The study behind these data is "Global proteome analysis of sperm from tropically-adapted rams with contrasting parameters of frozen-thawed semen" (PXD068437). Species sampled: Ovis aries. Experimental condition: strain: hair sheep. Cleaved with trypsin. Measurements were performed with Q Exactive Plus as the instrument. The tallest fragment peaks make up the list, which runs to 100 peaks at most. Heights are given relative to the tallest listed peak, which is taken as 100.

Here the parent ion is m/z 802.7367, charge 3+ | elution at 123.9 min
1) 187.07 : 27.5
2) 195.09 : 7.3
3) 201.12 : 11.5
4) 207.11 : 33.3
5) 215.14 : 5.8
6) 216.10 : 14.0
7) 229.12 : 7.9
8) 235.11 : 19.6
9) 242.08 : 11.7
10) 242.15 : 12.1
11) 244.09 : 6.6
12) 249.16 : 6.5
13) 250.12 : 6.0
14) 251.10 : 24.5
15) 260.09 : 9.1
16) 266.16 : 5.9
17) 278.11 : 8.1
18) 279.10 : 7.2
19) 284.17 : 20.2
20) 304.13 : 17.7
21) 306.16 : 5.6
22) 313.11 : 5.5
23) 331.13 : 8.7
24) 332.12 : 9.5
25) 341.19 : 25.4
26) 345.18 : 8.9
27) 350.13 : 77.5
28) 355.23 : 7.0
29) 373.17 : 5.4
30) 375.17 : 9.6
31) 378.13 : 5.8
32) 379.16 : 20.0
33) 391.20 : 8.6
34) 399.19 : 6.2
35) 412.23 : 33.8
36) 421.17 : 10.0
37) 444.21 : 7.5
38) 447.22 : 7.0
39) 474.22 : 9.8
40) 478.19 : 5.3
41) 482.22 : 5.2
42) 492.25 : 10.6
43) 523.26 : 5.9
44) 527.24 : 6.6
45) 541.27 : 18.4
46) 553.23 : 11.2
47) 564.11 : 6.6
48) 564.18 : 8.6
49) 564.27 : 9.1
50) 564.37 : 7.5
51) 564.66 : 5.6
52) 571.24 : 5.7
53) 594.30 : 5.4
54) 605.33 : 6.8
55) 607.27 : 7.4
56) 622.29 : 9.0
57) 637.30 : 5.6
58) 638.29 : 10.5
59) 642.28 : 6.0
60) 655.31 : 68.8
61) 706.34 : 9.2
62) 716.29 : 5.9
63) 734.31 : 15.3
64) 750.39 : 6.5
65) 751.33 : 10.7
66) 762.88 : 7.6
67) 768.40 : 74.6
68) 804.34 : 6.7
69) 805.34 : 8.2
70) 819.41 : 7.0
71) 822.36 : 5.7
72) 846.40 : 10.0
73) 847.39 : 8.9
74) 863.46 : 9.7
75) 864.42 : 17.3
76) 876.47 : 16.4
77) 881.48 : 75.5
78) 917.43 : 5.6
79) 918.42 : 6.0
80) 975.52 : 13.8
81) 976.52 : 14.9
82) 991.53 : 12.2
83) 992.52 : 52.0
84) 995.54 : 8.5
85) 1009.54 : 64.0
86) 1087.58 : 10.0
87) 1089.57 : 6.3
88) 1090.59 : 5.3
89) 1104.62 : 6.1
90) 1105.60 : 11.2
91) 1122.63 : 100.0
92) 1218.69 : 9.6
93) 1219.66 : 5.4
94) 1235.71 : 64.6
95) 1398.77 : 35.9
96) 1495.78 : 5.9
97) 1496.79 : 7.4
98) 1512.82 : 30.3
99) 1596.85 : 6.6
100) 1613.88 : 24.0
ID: ADYAGSDLTNYLLQLLNEAGHK, secure, 99%
PTMs: none
Calculated mass: 2405.1863 Da
Precursor mass error: +0.8 ppm
Intensity explained: 73%
Cleavages seen: 16 of 21
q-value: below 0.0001
Observed mass: 2405.188 Da
Interpreted peaks:
m/z 284.17: y2
m/z 341.19: y3
m/z 412.23: y4
m/z 541.27: y5
m/z 655.31: y6
m/z 768.40: y7
m/z 881.48: y8
m/z 1009.54: y9
m/z 1122.63: y10
m/z 1235.71: y11
m/z 1398.77: y12
m/z 1512.82: y13
m/z 187.07: b2
m/z 350.13: b3
m/z 421.17: b4
m/z 478.19: b5
m/z 266.16: y2-H2O
m/z 523.26: y5-H2O
m/z 637.30: y6-H2O
m/z 638.29: y6-NH3
m/z 750.39: y7-H2O
m/z 991.53: y9-H2O
m/z 992.52: y9-NH3
m/z 1104.62: y10-H2O
m/z 1105.60: y10-NH3
m/z 1218.69: y11-NH3
m/z 1495.78: y13-NH3
m/z 1596.85: y14-NH3
m/z 332.12: b3-H2O
m/z 195.09: internal-GH
m/z 201.12: internal-DL-CO
m/z 207.11: internal-YA-CO
m/z 215.14: internal-LT
m/z 216.10: internal-TN
m/z 229.12: internal-DL
m/z 235.11: internal-YA
m/z 242.08: internal-GSD-H2O
m/z 242.15: internal-LQ
m/z 244.09: internal-NE
m/z 250.12: internal-NY-CO
m/z 251.10: internal-DY-CO
m/z 260.09: internal-GSD
m/z 278.11: internal-NY
m/z 279.10: internal-DY
m/z 331.13: internal-AGSD
m/z 355.23: internal-LLQ
m/z 373.17: internal-GSDL
m/z 379.16: internal-TNY
m/z 391.20: internal-NYL
m/z 444.21: internal-DLTN
m/z 492.25: internal-LTNY
m/z 1496.79: y13-NH3 M+1